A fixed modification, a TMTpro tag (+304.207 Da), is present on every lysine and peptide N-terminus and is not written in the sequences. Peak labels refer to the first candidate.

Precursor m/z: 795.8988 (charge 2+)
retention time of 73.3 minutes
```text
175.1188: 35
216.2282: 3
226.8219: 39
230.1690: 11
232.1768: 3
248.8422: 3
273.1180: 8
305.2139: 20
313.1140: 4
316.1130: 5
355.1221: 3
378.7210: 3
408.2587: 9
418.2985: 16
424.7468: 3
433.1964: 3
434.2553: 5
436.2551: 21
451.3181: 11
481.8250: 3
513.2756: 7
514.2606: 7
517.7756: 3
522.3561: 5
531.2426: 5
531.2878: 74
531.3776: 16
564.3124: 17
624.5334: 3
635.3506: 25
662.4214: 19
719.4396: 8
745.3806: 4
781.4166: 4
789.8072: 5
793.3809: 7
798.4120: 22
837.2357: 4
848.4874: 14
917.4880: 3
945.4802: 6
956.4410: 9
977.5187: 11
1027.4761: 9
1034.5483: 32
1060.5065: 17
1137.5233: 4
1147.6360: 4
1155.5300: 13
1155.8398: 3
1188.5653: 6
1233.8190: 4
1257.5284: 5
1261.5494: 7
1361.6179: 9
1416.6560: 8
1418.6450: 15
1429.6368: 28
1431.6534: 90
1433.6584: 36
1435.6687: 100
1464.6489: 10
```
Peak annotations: y(4)+ = 531.2878; y(1)+ = 175.1188; b(3)+ = 635.3506; b(4)+ = 798.4120; b(1)+ = 436.2551; cleaved tag = 305.2139; b(6)+ = 1060.5065; b(2)+ = 564.3124; y(9)+ = 1155.5300; a(1)+ = 408.2587; y(7)+ = 956.4410; y(8)+ = 1027.4761; y(2)-NH3+ = 273.1180; y(4)-NH3+ = 514.2606; y(4)-H2O+ = 513.2756; y(6)+ = 793.3809; b(5)+ = 945.4802; b(7)+ = 1188.5653; y(9)-H2O+ = 1137.5233; a(5)+ = 917.4880
Proposed peptide: MQAYFDQLDR - confident
Modified residues: only the fixed ones
Calculated mass: 1589.7833 Da
Error: -0.1 ppm
Backbone bonds with an ion: 8 of 9
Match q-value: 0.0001

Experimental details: Digestion of the proteins employed trypsin. The instrument used was Orbitrap Fusion Lumos.